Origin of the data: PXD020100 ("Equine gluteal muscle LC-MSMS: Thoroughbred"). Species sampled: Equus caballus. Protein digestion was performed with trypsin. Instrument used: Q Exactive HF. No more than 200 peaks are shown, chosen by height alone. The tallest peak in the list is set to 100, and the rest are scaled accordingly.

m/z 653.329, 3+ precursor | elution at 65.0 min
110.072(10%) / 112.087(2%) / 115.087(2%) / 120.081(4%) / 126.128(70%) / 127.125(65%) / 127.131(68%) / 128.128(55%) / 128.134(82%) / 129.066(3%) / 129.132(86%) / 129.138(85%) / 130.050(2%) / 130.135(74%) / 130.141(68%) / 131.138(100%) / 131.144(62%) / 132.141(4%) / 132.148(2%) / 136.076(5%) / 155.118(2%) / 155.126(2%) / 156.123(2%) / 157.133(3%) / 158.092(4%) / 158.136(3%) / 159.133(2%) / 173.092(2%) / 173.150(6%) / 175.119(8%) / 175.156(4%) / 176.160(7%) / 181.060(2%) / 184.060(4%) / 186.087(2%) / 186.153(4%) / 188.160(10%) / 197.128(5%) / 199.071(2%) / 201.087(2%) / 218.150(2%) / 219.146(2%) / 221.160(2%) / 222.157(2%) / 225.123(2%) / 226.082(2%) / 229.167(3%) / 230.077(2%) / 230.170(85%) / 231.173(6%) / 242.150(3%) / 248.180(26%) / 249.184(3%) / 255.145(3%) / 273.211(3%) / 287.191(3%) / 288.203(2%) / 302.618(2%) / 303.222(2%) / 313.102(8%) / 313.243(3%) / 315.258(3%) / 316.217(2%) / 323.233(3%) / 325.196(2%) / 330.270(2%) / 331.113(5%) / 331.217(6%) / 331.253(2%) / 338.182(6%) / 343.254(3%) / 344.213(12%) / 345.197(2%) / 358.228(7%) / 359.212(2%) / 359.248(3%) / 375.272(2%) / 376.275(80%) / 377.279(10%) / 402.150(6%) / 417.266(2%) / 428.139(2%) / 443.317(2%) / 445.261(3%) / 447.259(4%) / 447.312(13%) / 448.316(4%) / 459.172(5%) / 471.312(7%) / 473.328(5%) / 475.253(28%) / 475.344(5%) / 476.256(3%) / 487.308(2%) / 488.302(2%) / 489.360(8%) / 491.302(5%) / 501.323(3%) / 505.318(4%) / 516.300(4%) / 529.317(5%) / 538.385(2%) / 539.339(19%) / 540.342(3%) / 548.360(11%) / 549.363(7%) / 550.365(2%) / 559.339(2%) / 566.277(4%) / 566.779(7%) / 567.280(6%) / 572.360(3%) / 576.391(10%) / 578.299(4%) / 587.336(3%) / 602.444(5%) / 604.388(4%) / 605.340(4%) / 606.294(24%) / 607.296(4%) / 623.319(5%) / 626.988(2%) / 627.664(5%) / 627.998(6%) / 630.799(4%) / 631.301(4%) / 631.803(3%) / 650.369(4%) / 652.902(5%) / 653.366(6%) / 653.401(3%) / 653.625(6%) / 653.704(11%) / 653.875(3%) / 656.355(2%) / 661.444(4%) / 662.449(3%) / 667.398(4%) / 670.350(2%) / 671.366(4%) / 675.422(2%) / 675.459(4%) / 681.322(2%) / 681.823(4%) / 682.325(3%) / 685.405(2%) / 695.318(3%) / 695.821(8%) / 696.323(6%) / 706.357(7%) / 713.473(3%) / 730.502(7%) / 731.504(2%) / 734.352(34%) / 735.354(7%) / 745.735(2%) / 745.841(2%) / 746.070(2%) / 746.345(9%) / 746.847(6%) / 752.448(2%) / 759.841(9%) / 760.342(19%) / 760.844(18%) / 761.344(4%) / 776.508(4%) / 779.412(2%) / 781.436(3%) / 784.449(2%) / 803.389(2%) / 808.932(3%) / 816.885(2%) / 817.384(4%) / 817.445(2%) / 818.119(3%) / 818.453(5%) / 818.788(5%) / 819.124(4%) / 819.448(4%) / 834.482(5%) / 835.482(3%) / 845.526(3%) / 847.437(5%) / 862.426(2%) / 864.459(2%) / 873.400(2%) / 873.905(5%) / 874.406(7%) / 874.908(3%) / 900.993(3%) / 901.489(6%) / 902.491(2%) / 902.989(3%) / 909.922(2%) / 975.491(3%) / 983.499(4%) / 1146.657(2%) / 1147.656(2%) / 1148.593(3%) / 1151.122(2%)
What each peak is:
ion	m/z
y1	376.28
y2	539.34
y3	667.40
y4	781.44
y6	983.50
b1	344.21
b2	475.25
b3	606.29
b4	734.35
b5	847.44
b6	975.49
y1-NH3	359.25
y3-NH3	650.37
a1	316.22
a2	447.26
a3	578.30
a4	706.36
immonium Y	136.08
whole tag	230.17
tag reporter	126.13
tag reporter	127.13
tag reporter	127.13
tag reporter	128.13
tag reporter	128.13
tag reporter	129.13
tag reporter	129.14
tag reporter	130.14
tag reporter	130.14
tag reporter	131.14
tag reporter	131.14
tag reporter 13C	132.14
tag reporter 13C	132.15
whole tag 13C	231.17
y1 13C	377.28
b2 13C	476.26
y2 13C	540.34
b3 13C	607.30
b4 13C	735.35
What it could be:
1. (tmt)-NMMQIQSDNQYK(tmt), 99%
Calculated mass: 1956.9803 Da; Share of listed intensity explained: 64%; Bonds covered: 10 of 11; From protein: Nebulin (NEB, F6U1P4); Protein positions: 1910-1921; Residues whose order the peaks leave open: S7-D8